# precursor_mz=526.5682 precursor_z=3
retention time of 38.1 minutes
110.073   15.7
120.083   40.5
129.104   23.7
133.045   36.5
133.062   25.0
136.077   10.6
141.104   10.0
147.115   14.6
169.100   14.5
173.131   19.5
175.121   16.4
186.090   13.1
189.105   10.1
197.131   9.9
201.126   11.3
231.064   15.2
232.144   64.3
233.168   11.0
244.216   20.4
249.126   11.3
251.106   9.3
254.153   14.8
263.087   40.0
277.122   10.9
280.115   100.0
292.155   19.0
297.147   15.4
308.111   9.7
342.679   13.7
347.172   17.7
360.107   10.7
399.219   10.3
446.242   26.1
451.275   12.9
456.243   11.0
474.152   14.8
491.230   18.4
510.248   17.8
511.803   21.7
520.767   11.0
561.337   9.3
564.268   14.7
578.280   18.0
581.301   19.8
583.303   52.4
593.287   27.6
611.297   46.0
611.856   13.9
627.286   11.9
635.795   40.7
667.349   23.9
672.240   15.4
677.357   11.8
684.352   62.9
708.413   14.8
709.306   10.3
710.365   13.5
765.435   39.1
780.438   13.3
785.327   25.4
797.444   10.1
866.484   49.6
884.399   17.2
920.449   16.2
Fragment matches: 175.121 y1 +R | 232.144 y2 +G | 347.172 y3 +D | 446.242 y4 +V | 583.303 y5 +H | 292.155 y5 2+ | 684.352 y6 +T | 342.679 y6 2+ | 797.444 y7 +I | 399.219 y7 2+ | 456.243 y8 2+ +N | 520.767 y9 2+ +E | 578.280 y10 2+ +D | 635.795 y11 2+ +D | 308.111 b2 +C(cam)F | 627.286 y11-NH3 2+ | 133.045 a1 | 280.115 a2 | 231.064 int(DD) | 360.107 int(DDE) | 451.275 int(ITHV) | 474.152 int(DDEN) | 110.073 Imm-H | 120.083 Imm-F
What it could be:
* C(cam)FDDENITHVDGR | 99%
Modifications: carbamidomethylation on C1
Formula: C64H96N20O25S
Mass error: +15.9 ppm
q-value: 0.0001
Protein match: Ribosome-binding ATPase YchF (ychF, A0AAW9KBN5)
Residues: 106-118
Residues whose order the peaks leave open: C1-F2

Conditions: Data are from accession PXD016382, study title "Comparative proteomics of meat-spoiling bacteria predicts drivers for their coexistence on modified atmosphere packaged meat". Experimental condition: material: bacterial cells; medium: meat simulation medium; time: exponential growth phase. Digestion enzyme: trypsin. MS/MS on Q Exactive HF-X, fragmentation by HCD.